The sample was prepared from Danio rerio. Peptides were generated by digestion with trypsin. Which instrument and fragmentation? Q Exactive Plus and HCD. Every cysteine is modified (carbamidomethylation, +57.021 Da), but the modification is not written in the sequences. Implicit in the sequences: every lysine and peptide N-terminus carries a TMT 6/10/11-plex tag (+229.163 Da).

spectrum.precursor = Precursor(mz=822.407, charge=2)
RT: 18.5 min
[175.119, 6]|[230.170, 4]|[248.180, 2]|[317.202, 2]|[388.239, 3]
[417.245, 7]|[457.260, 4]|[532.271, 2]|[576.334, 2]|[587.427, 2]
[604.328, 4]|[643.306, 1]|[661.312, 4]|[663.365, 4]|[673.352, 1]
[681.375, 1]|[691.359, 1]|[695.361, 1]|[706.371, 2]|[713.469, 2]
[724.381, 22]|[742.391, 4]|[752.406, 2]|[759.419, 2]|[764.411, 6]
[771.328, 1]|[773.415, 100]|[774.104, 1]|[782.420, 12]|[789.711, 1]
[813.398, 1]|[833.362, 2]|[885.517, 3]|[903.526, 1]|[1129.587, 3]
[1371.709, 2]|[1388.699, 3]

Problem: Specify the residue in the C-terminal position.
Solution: R = arginine.

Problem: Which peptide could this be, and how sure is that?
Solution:
  KGS[+79.9663]GDEDLER (high)

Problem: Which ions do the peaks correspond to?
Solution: {"y1 +R": 175.119, "y3 +LE": 417.245, "y4 +D": 532.271, "y5 +E": 661.312, "y7 +GD": 833.362, "b1 +K": 587.427, "y5-H2O": 643.306, "b3-H3PO4": 713.469, "b5-H3PO4": 885.517, "b7-H3PO4": 1129.587, "b9-H3PO4": 1371.709, "p-H3PO4^2": 773.415, "p-H2O^2": 813.398, "whole tag": 230.170}

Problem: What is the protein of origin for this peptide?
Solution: Hepatoma-derived growth factor-related protein 3 (hdgfl3, Q5FVD1), residues 157 to 166.